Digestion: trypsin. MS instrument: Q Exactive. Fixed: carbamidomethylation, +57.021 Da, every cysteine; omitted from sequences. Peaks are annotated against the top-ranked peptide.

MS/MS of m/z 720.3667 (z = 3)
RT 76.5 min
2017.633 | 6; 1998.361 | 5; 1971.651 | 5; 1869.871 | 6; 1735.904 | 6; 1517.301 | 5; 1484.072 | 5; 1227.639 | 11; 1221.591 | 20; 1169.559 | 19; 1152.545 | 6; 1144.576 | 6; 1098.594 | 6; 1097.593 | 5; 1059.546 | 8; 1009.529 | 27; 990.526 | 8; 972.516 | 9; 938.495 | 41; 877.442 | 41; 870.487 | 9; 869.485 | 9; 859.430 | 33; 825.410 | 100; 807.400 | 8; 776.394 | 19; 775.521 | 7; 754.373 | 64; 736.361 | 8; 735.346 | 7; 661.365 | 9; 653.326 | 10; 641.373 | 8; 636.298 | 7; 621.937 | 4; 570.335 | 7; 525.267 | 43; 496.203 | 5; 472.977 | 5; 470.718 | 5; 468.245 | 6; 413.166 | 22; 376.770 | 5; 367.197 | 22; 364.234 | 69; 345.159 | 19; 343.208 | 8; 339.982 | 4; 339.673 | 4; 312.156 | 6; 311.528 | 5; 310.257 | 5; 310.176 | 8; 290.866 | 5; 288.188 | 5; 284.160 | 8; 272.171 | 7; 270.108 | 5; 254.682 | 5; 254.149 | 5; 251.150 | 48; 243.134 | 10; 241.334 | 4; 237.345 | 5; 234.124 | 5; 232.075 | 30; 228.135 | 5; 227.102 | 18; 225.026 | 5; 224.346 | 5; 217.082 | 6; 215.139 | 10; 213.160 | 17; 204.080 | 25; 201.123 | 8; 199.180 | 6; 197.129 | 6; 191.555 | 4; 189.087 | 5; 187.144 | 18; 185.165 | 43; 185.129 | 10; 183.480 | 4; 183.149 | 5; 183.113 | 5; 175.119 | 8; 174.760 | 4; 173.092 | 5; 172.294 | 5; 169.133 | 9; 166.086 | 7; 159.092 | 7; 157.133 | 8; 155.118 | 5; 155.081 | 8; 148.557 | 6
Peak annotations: {"y2": 310.176, "y3": 367.197, "y4": 468.245, "y5": 525.267, "y6": 653.326, "y7": 754.373, "y8": 825.410, "y9": 938.495, "y10": 1009.529, "y11": 1169.559, "b2": 251.150, "b3": 364.234, "b6": 661.365, "b7": 776.394, "b8": 877.442, "b9": 990.526, "b11": 1221.591, "y6-17": 636.298, "y7-18": 736.361, "y8-18": 807.400, "y11-17": 1152.545, "b8-18": 859.430, "b9-18": 972.516, "internal AT-18": 155.081, "internal AI-28": 157.133, "internal AT": 173.092, "internal AI": 185.129, "internal TI-28": 187.144, "internal DT-28": 189.087, "internal TI-18": 197.129, "internal CA-28": 204.080, "internal TI": 215.139, "internal DT": 217.082, "internal PE": 227.102, "internal CA": 232.075, "internal ICA": 345.159, "internal PEAD": 413.166}
Peptide matches:
  IHLPEADTICAIATQGTGYK [99%]
PTMs: only the fixed ones | Precursor mass error: +2.5 ppm | Matched intensity: 67% | Bond coverage: 15 of 19 | Precursor neutral mass: 2158.078 Da | Order not shown by the fragments: I1-H2, P4-A6, Y19-K20